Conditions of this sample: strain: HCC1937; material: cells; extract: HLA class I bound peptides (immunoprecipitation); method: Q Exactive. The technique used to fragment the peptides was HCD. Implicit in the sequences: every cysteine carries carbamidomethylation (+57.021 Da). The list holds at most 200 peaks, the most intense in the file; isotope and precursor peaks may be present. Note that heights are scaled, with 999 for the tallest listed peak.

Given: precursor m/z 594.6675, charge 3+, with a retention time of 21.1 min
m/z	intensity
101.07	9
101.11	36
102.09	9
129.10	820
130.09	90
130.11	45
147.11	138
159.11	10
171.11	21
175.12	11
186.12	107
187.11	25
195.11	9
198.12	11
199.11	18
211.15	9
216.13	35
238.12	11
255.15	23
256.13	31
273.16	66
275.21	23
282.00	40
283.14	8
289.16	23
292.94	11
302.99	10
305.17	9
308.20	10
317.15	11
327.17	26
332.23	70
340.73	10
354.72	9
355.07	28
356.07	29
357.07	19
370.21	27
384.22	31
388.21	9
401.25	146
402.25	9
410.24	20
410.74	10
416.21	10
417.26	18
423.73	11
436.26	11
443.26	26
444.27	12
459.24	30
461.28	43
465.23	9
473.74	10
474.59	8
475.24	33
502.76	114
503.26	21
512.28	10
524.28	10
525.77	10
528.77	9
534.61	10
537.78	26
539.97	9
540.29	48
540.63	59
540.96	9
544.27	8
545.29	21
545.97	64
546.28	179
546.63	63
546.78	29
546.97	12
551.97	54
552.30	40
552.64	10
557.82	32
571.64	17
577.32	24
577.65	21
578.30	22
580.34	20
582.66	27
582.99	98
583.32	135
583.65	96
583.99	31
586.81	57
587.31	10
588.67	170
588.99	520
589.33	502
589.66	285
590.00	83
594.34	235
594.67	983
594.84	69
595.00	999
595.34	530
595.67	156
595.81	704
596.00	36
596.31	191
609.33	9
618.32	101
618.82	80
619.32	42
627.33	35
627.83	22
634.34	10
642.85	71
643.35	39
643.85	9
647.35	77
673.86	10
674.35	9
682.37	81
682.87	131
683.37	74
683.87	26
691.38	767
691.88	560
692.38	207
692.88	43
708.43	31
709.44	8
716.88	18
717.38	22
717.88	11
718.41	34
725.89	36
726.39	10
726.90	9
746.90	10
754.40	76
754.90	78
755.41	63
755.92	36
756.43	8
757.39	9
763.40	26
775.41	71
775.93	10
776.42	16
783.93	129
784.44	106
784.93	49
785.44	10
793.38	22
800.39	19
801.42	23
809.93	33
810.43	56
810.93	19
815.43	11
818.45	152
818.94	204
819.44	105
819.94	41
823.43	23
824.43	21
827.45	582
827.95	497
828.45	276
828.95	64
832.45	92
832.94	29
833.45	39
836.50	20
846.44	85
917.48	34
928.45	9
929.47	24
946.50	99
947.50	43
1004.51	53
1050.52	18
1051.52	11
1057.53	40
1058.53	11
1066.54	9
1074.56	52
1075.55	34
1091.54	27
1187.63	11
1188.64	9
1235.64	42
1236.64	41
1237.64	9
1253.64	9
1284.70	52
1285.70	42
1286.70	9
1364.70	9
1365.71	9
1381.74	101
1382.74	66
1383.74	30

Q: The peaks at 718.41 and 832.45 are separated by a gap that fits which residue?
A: The spacing comes out at 114.04. That corresponds to asparagine (N), residue mass 114.04.

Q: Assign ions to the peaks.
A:
  595.00 prec^3+ isotope
  594.67 prec^3+
  129.10 y1-H2O
  691.38 y12^2+
  827.45 y15^2+
  691.88 y12^2+ isotope
  595.34 prec^3+ 2nd isotope
  588.99 prec-NH3^3+
  589.33 prec-NH3^3+ isotope
  827.95 y15^2+ isotope
  589.66 prec-NH3^3+ 2nd isotope
  828.45 y15^2+ 2nd isotope
  692.38 y12^2+ 2nd isotope
  818.94 y15-NH3^2+
  588.67 prec-H2O^3+
  595.67 prec^3+ 3rd isotope
  818.45 b15^2+
  401.25 b4
  147.11 y1
  682.87 y12-NH3^2+
  783.93 y14^2+
  186.12 GK internal
  784.44 y14^2+ isotope
  819.44 y15-NH3^2+ isotope
  1381.74 y12
  946.50 y8
  832.45 y7
  130.09 y1-NH3
  590.00 prec-NH3^3+ 3rd isotope
  682.37 y12-H2O^2+
  754.90 b14^2+ isotope
  754.40 b14^2+
  683.37 y12-NH3^2+ isotope
  642.85 y11^2+
  332.23 y3
  273.16 b3
  1382.74 y12 isotope
  828.95 y15^2+ 3rd isotope
  810.43 b15-NH3^2+ isotope
  551.97 y15^3+
  1284.70 y11
  1074.56 y9
  784.93 y14^2+ 2nd isotope
  130.11 y1-H2O isotope
  461.28 y4
  692.88 y12^2+ 3rd isotope
  947.50 y8 isotope
  1285.70 y11 isotope
  819.94 y15-NH3^2+ 2nd isotope
  1057.53 y9-NH3
  552.30 y15^3+ isotope
  643.35 y11^2+ isotope
  833.45 y7 isotope
  101.11 a1
  725.89 b13^2+
  216.13 b2
  1075.55 y9 isotope
  718.41 y6
  809.93 b15-NH3^2+
  256.13 b3-NH3
  384.22 b4-NH3
  1383.74 y12 2nd isotope
  370.21 SGKP internal
  683.87 y12-NH3^2+ 2nd isotope
  537.78 y9^2+
  443.26 y4-H2O
  929.47 y8-NH3
  255.15 b3-H2O
  275.21 y2
  717.38 b13-NH3^2+
  410.24 b8-NH3^2+
  836.50 b8
  810.93 b15-NH3^2+ 2nd isotope
  199.11 b2-NH3
  716.88 b13-H2O^2+
  198.12 b2-H2O
  815.43 y7-NH3
  1187.63 y10
  436.26 PPLQ internal
  717.88 b13-NH3^2+ isotope
  726.39 b13^2+ isotope
  552.64 y15^3+ 2nd isotope
  785.44 y14^2+ 3rd isotope
  634.34 y11-NH3^2+
  410.74 b8-NH3^2+ isotope
  308.20 PPL internal
  1286.70 y11 2nd isotope
  354.72 b7^2+
  643.85 y11^2+ 2nd isotope
  726.90 b13^2+ 2nd isotope
  101.07 Q immonium
  211.15 PL internal
  195.11 PP internal
  402.25 b4 isotope

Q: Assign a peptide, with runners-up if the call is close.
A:
#1 KSGKPPLQNNEKEGKK (very high, 99%)